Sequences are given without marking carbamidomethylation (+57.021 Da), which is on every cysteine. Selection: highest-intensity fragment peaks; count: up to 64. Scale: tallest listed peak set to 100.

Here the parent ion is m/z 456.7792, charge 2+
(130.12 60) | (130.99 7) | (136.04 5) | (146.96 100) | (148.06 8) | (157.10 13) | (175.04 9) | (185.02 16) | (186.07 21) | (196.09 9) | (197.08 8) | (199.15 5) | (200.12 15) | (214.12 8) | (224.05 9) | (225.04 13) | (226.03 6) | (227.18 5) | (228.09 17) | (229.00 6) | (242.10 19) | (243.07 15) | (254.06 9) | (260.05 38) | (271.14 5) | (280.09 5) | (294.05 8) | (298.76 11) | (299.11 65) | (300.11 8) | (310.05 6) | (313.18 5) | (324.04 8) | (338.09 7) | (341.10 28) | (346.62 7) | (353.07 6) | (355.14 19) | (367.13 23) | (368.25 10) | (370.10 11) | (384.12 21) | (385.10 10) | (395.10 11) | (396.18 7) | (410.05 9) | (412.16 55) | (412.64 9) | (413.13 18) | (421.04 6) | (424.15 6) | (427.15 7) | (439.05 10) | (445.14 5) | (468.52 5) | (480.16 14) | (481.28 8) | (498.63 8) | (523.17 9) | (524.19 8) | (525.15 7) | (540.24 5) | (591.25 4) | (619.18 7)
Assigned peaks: 146.96 y(1) | 260.05 y(2) | 185.02 b(2) | 299.11 b(3) | 412.16 b(4) | 242.10 y(2)-H2O | 370.10 y(3)-H2O | 395.10 b(4)-NH3 | 157.10 a(2) | 271.14 a(3)
Proposed peptide: IANLLQLQ
Match confidence: secure, 98%
Modified residues: none
Mass error: -0.2 ppm
Intensity explained: 37%
Backbone bonds with an ion: 5 of 7
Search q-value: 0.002
Protein match: Sulfotransferase (Tery_1486, Q115Q0)
Residues: 470-477
Residues the ladder does not order: I1-A2, L5-Q6

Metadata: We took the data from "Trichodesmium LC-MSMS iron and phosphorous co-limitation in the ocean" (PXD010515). Sampled organism(s): Trichodesmium erythraeum IMS101. Sample conditions: strain: IMS101. Digestion of the proteins employed trypsin. MS instrument: Orbitrap Fusion. Fragments were measured at unit resolution, so match them within 0.5 m/z.